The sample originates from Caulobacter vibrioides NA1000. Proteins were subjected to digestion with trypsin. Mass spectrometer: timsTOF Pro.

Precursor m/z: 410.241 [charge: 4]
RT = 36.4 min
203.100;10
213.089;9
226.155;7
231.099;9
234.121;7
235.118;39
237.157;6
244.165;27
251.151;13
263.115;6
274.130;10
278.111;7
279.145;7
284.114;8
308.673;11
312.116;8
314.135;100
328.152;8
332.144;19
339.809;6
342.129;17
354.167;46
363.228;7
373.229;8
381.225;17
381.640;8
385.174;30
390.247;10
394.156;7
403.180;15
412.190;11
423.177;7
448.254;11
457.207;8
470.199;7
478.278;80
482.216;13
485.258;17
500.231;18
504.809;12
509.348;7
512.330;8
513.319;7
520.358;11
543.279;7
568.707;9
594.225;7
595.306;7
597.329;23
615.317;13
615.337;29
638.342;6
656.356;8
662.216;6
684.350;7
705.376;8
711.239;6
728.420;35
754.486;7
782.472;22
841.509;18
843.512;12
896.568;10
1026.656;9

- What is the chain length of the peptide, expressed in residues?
  Its length is 15 residues.

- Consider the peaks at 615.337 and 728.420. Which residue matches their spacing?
  Measured gap 113.083 versus residue mass 113.084: a match to leucine or isoleucine (L/I).

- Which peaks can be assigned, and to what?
    244.17 y2
  381.23 y3
  478.28 y4
  615.34 y5
  728.42 y6
  841.51 y7
  513.32 y9(2+)
  231.10 b2
  332.14 b3
  403.18 b4
  500.23 b5
  684.35 b7
  226.16 y2-H2O
  504.81 y9-NH3(2+)
  213.09 b2-H2O
  314.14 b3-H2O
  385.17 b4-H2O
  482.22 b5-H2O
  595.31 b6-H2O
  203.10 a2
  235.12 int(HP)
  251.15 int(LH)
  485.26 int(LHPH)

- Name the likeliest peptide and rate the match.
  1. TETAPIALILHPHPK	0.99

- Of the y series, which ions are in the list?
  y2, y3, y4, y5, y6, y7 and y9.

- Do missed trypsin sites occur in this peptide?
  No.